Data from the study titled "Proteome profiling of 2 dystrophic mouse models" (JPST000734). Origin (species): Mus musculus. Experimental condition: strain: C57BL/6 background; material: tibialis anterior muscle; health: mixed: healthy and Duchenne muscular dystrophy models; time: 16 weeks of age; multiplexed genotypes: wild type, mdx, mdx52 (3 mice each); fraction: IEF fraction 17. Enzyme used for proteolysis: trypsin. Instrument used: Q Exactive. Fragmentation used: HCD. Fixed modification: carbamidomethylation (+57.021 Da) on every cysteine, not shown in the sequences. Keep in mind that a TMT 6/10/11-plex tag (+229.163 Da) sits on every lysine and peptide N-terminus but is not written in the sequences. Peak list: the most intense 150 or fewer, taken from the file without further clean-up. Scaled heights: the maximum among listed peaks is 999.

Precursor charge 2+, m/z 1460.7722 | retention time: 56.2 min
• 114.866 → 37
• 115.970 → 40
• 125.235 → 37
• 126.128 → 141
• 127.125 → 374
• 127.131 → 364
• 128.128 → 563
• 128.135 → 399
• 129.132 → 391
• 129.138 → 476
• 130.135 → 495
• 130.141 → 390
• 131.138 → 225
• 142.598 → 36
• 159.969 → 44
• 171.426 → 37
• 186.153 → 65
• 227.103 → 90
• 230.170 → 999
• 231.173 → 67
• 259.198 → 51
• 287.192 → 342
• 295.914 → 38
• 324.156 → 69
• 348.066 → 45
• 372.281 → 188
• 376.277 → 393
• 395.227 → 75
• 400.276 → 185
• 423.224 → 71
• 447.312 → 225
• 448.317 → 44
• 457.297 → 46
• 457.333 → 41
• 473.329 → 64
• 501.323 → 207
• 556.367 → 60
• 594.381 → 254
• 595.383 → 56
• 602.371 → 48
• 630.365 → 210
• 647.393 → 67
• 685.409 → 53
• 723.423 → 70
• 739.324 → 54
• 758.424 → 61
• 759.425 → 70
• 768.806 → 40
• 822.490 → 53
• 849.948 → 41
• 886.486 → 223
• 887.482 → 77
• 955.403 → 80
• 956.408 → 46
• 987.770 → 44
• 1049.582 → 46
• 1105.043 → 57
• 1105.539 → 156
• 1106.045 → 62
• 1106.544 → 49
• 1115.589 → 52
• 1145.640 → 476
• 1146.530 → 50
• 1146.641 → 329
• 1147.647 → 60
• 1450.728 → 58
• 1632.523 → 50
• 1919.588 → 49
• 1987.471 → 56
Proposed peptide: GLTEQQTQFTSLPDPPEVEFAK [confident, 99%]
Mods: only the fixed ones; Theoretical neutral mass: 2919.5271 Da; Mass error: +0.9 ppm; Explained intensity: 84%; Cleavages seen: 14 of 21; Measured neutral mass: 2919.530 Da
Peak identities: 126.128: tag reporter | 127.125: tag reporter | 127.131: tag reporter | 128.128: tag reporter | 128.135: tag reporter | 129.132: tag reporter | 129.138: tag reporter | 130.135: tag reporter | 130.141: tag reporter | 131.138: tag reporter | 227.103: int(PE) | 230.170: whole tag | 231.173: whole tag M+1 | 259.198: a1 | 287.192: b1 | 324.156: int(PPE) | 372.281: a2 | 376.277: y1 | 400.276: b2 | 423.224: int(LPDP) | 447.312: y2 | 448.317: y2 M+1 | 473.329: a3 | 501.323: b3 | 594.381: y3 | 595.383: y3 M+1 | 602.371: a4 | 630.365: b4 | 723.423: y4 | 758.424: b5 | 822.490: y5 | 886.486: b6 | 887.482: b6 M+1 | 1115.589: b8 | 1145.640: y8 | 1146.641: y8 M+1 | 1147.647: y8 M+2 | 1450.728: b11